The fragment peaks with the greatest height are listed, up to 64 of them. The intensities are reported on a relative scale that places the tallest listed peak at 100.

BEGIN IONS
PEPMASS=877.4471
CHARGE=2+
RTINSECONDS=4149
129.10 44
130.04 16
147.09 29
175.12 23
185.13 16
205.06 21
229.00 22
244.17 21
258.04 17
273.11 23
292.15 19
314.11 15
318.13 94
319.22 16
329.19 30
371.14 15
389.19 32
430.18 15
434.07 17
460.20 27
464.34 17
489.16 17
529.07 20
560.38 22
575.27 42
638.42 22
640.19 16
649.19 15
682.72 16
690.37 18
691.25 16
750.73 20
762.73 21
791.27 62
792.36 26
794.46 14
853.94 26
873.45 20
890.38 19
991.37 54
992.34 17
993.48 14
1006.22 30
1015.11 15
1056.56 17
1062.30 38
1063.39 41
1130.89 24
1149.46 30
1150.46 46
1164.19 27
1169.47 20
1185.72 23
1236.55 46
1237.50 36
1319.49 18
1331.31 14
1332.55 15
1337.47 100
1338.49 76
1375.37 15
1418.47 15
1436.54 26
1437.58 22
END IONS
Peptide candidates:
#1 FGIVTSSATVTDDIEAK: high
Formula: C76H124N18O29
Theoretical neutral mass: 1752.8782 Da
Cleavages seen: 13 of 16
Observed mass: 1752.880 Da
Assigned peaks:
129.10	y1-H2O
147.09	y1
205.06	b2
318.13	b3
389.19	a4
460.20	y4
575.27	y5
690.37	y6
791.27	y7
792.36	y7 iso1
890.38	y8
991.37	y9
992.34	y9 iso1
1062.30	y10
1149.46	y11
1236.55	y12
1237.50	y12 iso1
1337.47	y13
1338.49	y13 iso1
1436.54	y14
1437.58	y14 iso1

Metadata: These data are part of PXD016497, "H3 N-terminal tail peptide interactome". The biological material was derived from Xenopus laevis. Recorded for this sample: material: egg extract; extract: biotinylated H3.3 N-terminal tail peptide pull-down, streptavidin beads. Protease for the digest: trypsin. Instrument = Orbitrap Fusion; fragmentation = HCD. Fragments were measured at unit resolution, so match them within 0.5 m/z.